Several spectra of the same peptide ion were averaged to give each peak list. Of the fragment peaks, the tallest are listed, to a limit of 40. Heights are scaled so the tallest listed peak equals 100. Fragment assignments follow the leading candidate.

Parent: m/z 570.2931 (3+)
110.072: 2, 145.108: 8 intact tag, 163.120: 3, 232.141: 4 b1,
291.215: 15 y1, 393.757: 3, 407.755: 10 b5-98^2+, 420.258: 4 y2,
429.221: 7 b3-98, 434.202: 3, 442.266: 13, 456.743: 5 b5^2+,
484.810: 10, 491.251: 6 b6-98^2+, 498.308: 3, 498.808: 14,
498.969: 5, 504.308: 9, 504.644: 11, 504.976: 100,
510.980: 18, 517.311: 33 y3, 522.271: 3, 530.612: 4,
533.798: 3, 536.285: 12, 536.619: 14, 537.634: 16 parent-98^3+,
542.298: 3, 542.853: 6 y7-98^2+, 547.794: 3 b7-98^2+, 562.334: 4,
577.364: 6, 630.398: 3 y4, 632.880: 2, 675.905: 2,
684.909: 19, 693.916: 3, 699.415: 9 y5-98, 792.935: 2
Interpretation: [iTRAQ4plex]-SQS[Phospho]LK[iTRAQ4plex]S[Phospho]IPEK[iTRAQ4plex] (prob. 98%)
Modifications: an iTRAQ 4-plex tag on the N-terminus, phosphorylation on S3, an iTRAQ 4-plex tag on K5, phosphorylation on S6 and an iTRAQ 4-plex tag on K10 | Calculated mass: 1707.8575 Da | Share of listed intensity explained: 32% | Cleavages seen: 6 of 9

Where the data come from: The sample material stems from Mus musculus. Fragmentation method: HCD.